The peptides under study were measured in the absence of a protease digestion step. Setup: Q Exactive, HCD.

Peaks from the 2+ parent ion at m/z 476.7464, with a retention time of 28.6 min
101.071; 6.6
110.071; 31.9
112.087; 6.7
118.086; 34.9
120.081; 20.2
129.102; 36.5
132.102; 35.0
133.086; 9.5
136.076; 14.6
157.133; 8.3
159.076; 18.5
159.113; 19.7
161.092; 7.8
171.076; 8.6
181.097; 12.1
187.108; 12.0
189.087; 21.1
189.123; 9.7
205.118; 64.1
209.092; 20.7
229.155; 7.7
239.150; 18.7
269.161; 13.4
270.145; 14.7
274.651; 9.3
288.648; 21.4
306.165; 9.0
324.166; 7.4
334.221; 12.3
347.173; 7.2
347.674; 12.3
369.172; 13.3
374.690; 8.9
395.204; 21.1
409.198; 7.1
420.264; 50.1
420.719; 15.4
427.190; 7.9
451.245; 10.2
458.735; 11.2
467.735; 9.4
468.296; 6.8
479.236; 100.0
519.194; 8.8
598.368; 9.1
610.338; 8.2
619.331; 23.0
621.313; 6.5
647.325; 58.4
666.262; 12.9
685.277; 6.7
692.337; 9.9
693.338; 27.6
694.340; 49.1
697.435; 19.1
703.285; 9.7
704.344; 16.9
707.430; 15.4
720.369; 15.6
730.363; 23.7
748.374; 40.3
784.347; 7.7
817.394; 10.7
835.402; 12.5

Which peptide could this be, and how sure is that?
[-17.0265]-QPRNPATSV (secure, 99%)

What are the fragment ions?
101.071 (Q immonium), 112.087 (R-NH3 immonium), 118.086 (y1), 181.097 (a2), 187.108 (y2-H2O), 205.118 (y2), 209.092 (b2), 270.145 (int PAT), 288.648 (b5²⁺), 306.165 (y3), 324.166 (b6²⁺), 374.690 (b7²⁺), 409.198 (b8-H2O²⁺), 479.236 (b4), 619.331 (a6), 647.325 (b6), 730.363 (b7-H2O), 748.374 (b7), 817.394 (b8-H2O), 835.402 (b8)

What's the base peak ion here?
The m/z 479.236 peak is b4, meaning the first 4 residues (QPRN), charge 1+.

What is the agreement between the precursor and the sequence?
The calculated value is m/z 476.7460, and the resulting error is +0.9 ppm.

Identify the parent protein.
Activating molecule in BECN1-regulated autophagy protein 1 (AMBRA1, Q9C0C7), residues 1091 to 1099.

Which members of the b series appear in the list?
b2, b4, b5, b6, b7 and b8.